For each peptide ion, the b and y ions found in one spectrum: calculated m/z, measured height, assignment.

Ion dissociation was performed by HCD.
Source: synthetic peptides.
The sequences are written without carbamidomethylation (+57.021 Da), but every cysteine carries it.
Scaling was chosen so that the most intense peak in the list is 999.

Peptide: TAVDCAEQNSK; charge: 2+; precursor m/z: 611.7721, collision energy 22
147.113 40 y1
173.092 709 b2
234.145 90 y2
272.160 400 b3
348.188 130 y3
387.187 200 b4
418.682 60 y7^2
476.195 20 y8^2
476.246 120 y4
525.730 999 y9^2
547.218 80 b5
561.248 90 y10^2
605.289 210 y5
618.255 70 b6
676.326 250 y6
747.298 70 b7
836.357 300 y7
875.356 50 b8
951.384 899 y8
989.399 30 b9
1050.452 440 y9
1076.431 20 b10
1121.489 10 y10

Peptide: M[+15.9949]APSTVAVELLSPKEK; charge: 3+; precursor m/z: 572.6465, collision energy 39
147.113 140 y1
219.080 310 b2
251.155 30 y4^2
276.155 160 y2
294.671 30 y5^2
316.133 20 b3
404.250 120 y3
501.303 999 y4
504.212 30 b5
557.329 50 y10^2
588.335 619 y5
603.281 100 b6
674.318 170 b7
701.419 410 y6
814.503 260 y7
902.429 50 b9
943.546 340 y8
1042.614 190 y9
1113.651 290 y10
1212.720 60 y11
1313.767 30 y12
1400.800 40 y13

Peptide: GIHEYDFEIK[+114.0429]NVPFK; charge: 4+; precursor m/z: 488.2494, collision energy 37
147.113 290 y1
196.121 120 y3^2
294.181 450 y2
308.172 260 b3
358.156 20 b6^2
391.234 999 y3
431.690 20 b7^2
437.214 250 b4
480.287 40 y7^2
490.302 80 y4
600.278 100 b5
604.345 110 y5
673.822 10 b10^2
715.305 370 b6
846.483 70 y6
862.373 170 b7
959.567 10 y7
991.416 220 b8
1104.500 80 b9

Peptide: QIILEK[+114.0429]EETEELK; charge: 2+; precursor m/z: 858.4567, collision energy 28
147.113 150 y1
242.150 569 b2
260.197 200 y2
355.234 360 b3
389.239 190 y3
619.330 390 y5
681.343 410 y10^2
737.885 380 y11^2
748.372 310 y6
877.415 639 y7
1119.553 809 y8
1248.595 809 y9
1361.679 999 y10
1474.764 470 y11

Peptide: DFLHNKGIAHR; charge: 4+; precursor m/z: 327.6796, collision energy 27
156.593 60 y2^2
175.119 410 y1
192.111 160 y3^2
248.653 30 y4^2
263.103 30 b2
265.824 20 y7^3
277.164 100 y5^2
311.511 969 y8^3
312.178 480 y2
341.211 70 y6^2
349.205 509 y9^3
383.215 999 y3
398.233 350 y7^2
463.248 20 b8^2
466.762 669 y8^2
496.299 170 y4
523.304 60 y9^2
553.320 410 y5
681.415 110 y6
795.458 120 y7

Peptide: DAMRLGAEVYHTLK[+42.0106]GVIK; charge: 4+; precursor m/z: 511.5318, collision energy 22
187.071 120 b2
237.610 10 b4^2
322.663 10 b6^2
358.181 10 b7^2
400.576 20 y10^3
422.703 10 b8^2
467.270 30 y12^3
550.827 70 y9^2
576.005 80 y15^3
600.361 110 y10^2
619.685 999 y16^3
643.364 60 y17^3
644.318 30 b6
664.882 120 y11^2
700.401 40 y12^2
715.356 30 b7
728.912 70 y13^2

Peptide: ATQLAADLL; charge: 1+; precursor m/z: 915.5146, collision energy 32
173.092 80 b2
245.186 80 y2
301.151 999 b3
414.235 889 b4
485.272 789 b5
556.309 210 b6
671.336 350 b7

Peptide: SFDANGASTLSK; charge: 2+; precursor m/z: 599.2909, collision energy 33
147.113 100 y1
234.145 350 y2
235.108 649 b2
347.229 200 y3
350.135 839 b3
389.209 30 y8^2
421.172 60 b4
448.277 180 y4
535.215 20 b5
535.309 400 y5
606.346 180 y6
663.367 679 y7
777.410 589 y8
848.447 460 y9
963.474 999 y10

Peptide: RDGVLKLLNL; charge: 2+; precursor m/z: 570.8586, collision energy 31
132.102 60 y1
246.145 899 y2
272.135 130 b2
335.206 80 b6^2
359.229 220 y3
391.748 879 b7^2
428.225 240 b4
448.290 999 b8^2
472.313 50 y4
505.311 390 b9^2
541.309 819 b5
600.408 90 y5
669.404 799 b6
713.492 20 y6
782.488 709 b7
869.582 50 y8
895.572 719 b8

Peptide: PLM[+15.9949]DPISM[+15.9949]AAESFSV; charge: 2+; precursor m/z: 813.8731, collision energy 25
118.086 90 y1
205.118 999 y2
211.144 64 b2
352.187 307 y3
358.180 154 b3
439.219 167 y4
473.206 333 b4
568.261 141 y5
639.298 90 y6
683.343 871 b6
710.336 51 y7
770.375 256 b7
917.411 372 b8
944.403 115 y9
988.448 564 b9
1059.485 576 b10
1188.527 653 b11
1275.560 474 b12
1422.628 103 b13

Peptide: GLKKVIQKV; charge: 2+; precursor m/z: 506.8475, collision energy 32
118.086 90 y1
171.113 130 b2
246.181 959 y2
299.208 110 b3
374.240 160 y3
421.795 569 y7^2
427.303 160 b4
448.308 999 b8^2
487.324 310 y4
526.371 589 b5
586.392 350 y5
639.455 669 b6
714.487 769 y6
767.514 789 b7
842.582 290 y7

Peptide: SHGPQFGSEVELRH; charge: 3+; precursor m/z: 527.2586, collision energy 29
225.098 999 b2
254.119 70 b5^2
282.120 160 b3
327.653 70 b6^2
356.164 100 b7^2
435.227 70 y7^2
463.738 160 y8^2
507.231 609 b5
537.272 100 y9^2
649.828 250 y11^2
654.299 230 b6
678.339 989 y12^2
711.321 360 b7
869.448 240 y7
926.469 569 y8
1073.537 240 y9
1201.596 30 y10

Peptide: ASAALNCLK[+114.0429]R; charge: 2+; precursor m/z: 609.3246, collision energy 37
159.076 230 b2
175.119 470 y1
230.114 340 b3
301.151 240 b4
417.257 170 y2
528.278 90 b6
530.341 200 y3
690.372 370 y4
804.414 999 y5
917.499 559 y6
988.536 300 y7
1059.573 110 y8

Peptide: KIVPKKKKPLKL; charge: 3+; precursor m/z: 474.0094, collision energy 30
132.102 137 y1
242.186 63 b2
260.197 158 y2
341.255 84 b3
347.752 42 b6^2
427.813 137 y7^2
470.334 210 y4
475.847 63 b8^2
491.860 63 y8^2
524.374 147 b9^2
540.387 999 y9^2
580.916 347 b10^2
589.921 778 y10^2
598.429 147 y5
644.963 158 b11^2
646.463 578 y11^2
726.524 158 y6
822.592 53 b7
854.619 126 y7
1079.766 53 y9